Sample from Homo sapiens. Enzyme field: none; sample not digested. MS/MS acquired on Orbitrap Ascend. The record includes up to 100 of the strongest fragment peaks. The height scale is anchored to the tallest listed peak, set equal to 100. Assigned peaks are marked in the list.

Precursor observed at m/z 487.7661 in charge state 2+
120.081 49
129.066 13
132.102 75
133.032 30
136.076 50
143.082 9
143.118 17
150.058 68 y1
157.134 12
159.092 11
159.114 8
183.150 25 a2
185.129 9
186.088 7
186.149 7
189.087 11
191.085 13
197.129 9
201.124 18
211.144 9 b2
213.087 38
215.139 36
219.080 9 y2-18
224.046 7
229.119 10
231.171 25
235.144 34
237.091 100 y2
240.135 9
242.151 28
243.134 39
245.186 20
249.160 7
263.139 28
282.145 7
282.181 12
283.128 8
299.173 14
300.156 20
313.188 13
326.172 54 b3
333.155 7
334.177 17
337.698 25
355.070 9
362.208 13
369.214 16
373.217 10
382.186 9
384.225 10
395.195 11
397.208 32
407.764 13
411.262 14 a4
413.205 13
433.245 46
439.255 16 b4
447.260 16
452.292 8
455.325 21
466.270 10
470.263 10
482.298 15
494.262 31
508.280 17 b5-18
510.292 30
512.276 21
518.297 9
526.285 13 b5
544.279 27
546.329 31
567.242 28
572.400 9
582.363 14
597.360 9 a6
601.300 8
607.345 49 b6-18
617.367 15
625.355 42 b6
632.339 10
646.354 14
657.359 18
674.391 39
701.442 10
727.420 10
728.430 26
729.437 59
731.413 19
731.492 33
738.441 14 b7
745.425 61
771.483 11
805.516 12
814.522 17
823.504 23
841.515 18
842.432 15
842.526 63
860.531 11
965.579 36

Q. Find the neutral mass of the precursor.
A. 973.518 Da, the result of (m/z minus 1.00728) times 2.

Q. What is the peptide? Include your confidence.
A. LPDLSVISM 99%
Probable second peptide in the scan: LEFKPLLL, charge 2, m/z 486.81; its peaks: y1 132.102, b2 243.134, y2 245.186, y4 455.325, b4 518.297, b6 728.430, b7 841.515